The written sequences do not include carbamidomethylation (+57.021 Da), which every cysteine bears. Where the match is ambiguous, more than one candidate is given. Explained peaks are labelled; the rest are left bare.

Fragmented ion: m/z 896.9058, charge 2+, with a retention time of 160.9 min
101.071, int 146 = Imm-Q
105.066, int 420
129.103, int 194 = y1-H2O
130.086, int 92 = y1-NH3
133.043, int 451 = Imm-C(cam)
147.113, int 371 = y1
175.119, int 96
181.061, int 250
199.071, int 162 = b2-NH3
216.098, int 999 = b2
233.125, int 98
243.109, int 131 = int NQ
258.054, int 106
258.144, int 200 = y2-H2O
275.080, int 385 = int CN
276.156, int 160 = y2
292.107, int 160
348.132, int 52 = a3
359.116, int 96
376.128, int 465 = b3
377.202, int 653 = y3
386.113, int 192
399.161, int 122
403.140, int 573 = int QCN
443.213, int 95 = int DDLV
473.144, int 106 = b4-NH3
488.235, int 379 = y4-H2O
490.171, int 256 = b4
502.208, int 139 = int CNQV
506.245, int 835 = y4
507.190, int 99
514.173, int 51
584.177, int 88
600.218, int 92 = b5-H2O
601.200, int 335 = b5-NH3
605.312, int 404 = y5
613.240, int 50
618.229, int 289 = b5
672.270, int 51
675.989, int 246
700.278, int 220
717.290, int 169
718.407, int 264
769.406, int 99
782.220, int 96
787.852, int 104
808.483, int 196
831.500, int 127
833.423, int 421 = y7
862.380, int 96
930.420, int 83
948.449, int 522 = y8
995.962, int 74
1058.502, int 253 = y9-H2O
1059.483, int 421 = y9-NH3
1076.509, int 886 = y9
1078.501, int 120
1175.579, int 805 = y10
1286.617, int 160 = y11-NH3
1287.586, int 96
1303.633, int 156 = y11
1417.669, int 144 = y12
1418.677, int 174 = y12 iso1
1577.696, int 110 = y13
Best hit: SQCNQVQDDLVETEK, probability 99%
Mods: only the fixed ones
Molecular formula: C71H117N21O31S
Theoretical neutral mass: 1791.7945 Da
Mass error: +1.4 ppm
Explained intensity: 76%
Bonds covered: 12 of 14
Taxon: Homo sapiens
Observed mass: 1791.797 Da
Stretches of unproven order: S1-Q2, D9-L10

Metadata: The sample analysed here came from Homo sapiens. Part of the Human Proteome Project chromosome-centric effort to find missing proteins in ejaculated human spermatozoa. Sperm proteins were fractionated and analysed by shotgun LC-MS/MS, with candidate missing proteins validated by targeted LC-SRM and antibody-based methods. The sample: material: ejaculated spermatozoa. Digestion: trypsin. The fragments were produced by HCD.